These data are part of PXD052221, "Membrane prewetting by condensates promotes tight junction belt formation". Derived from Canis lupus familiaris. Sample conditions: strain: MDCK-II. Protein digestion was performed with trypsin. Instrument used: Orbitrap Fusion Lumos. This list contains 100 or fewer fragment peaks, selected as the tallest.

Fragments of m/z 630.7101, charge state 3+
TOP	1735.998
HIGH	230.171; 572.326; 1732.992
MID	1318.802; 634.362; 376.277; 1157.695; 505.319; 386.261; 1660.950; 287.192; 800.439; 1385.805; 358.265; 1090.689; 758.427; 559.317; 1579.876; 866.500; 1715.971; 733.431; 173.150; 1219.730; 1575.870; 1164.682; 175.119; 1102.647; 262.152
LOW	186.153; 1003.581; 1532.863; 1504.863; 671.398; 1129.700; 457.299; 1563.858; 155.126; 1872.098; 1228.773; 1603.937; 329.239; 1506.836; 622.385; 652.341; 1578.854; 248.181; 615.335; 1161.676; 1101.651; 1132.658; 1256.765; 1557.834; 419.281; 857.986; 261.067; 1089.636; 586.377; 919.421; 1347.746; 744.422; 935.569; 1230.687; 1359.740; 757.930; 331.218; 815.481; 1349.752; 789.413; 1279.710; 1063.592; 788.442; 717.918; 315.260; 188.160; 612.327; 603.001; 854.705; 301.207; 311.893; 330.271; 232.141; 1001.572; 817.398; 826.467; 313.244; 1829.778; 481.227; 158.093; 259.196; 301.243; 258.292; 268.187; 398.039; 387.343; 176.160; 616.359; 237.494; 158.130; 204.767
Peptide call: [TMT6plex]-GVADVEK[TMT6plex]VEEK[TMT6plex] (0.99)
Calculated mass: 1889.1078 Da
Precursor mass error: +0.3 ppm
Intensity explained: 43%
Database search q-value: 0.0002
Observed mass: 1889.108 Da
Residues whose order the peaks leave open: none
Annotated peaks: 230.171 cleaved tag, 259.196 a1, 287.192 b1, 358.265 a2, 376.277 y1, 386.261 b2, 457.299 b3, 505.319 y2, 572.326 b4, 586.377 internal VEK[TMT6plex], 634.362 y3, 671.398 b5, 733.431 y4, 744.422 y9-NH3++, 757.930 b10++, 800.439 b6, 1090.689 y5, 1129.700 a7, 1157.695 b7, 1219.730 y6, 1228.773 a8, 1256.765 b8, 1318.802 y7, 1385.805 b9, 1504.863 y9, 1603.937 y10